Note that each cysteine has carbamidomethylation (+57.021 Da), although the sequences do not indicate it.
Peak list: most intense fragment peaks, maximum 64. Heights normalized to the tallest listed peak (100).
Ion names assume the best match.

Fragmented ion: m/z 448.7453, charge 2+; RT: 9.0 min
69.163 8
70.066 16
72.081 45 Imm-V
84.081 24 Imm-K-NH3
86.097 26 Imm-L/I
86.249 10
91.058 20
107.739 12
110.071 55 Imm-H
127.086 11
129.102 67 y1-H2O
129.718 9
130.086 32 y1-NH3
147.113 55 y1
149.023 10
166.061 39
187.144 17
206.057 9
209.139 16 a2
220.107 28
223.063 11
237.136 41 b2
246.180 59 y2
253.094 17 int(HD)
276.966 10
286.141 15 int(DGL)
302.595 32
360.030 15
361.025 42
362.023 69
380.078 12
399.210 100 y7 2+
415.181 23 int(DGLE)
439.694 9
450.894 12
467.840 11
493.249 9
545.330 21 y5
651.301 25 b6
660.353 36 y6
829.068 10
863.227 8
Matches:
- VHDGLEVK	0.99
Mods: none; Monoisotopic mass: 895.4763 Da; Error: -0.3 ppm; Cleavages seen: 5 of 7; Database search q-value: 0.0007; Taxon: Aspergillus brasiliensis

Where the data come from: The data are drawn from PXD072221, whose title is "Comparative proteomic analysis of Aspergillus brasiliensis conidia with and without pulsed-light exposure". The sample analysed here came from Aspergillus brasiliensis CBS 101740. The sample: strain: CBS 101740; material: conidia; treatment: untreated control; dose: 0 J/cm2. Proteins were proteolysed with trypsin. Instrument: Q Exactive HF.